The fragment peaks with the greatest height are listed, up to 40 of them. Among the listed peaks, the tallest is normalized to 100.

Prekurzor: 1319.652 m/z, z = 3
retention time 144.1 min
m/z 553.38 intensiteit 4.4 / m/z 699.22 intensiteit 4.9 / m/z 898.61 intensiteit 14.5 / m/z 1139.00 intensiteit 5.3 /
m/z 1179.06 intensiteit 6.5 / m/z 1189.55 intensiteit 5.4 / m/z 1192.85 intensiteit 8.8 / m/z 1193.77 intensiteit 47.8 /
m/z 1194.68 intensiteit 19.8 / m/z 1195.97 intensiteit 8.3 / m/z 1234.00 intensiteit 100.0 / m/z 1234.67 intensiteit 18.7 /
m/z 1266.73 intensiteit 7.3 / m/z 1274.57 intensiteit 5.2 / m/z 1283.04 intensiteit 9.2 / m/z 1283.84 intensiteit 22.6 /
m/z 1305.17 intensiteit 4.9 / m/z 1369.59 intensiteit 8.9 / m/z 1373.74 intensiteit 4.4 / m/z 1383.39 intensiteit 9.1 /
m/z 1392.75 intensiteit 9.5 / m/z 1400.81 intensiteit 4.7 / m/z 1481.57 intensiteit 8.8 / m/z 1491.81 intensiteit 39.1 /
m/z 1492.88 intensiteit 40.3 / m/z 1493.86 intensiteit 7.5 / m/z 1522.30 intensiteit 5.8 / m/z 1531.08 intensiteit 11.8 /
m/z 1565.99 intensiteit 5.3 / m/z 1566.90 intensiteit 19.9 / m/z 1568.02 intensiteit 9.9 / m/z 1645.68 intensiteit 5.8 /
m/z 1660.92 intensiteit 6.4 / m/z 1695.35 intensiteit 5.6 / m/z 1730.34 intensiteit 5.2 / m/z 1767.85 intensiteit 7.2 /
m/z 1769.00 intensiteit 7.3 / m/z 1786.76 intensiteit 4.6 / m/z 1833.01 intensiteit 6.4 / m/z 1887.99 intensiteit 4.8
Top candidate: GNDVLGILC(+57.02)HVDVVPAGDGWDSNPFEPVVTEDAIIAR(+10.01) (90%)
Modified residues: carbamidomethylation on C9 and a heavy SILAC label on R37
Formula: C168[13C]6H268N42[15N]4O57S
Cleavages seen: 8 of 36
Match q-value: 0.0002
From protein: Putative dipeptidase SAV1751 (SAV1751, Q7A2R1)
Observed mass: 3955.934 Da
Assignments: {"553.38": "y5", "898.61": "y8", "1193.77": "y11", "1566.90": "y14", "1767.85": "y16", "1234.00": "y23++", "1283.04": "y24++", "1392.75": "b13", "1491.81": "b14", "1139.00": "b22++", "1195.97": "b23++", "1373.74": "b26-H2O++", "1194.68": "y11 isotope", "1492.88": "b14 isotope", "1568.02": "y14 isotope", "1769.00": "y16 isotope"}

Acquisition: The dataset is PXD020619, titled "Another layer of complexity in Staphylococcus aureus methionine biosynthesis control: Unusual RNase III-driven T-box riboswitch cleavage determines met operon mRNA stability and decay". Sample species: Staphylococcus aureus subsp. aureus str. Newman. Proteins were proteolysed with trypsin. Fragmentation was done with CID. Fragment masses are of low resolution, good to about 0.5 m/z.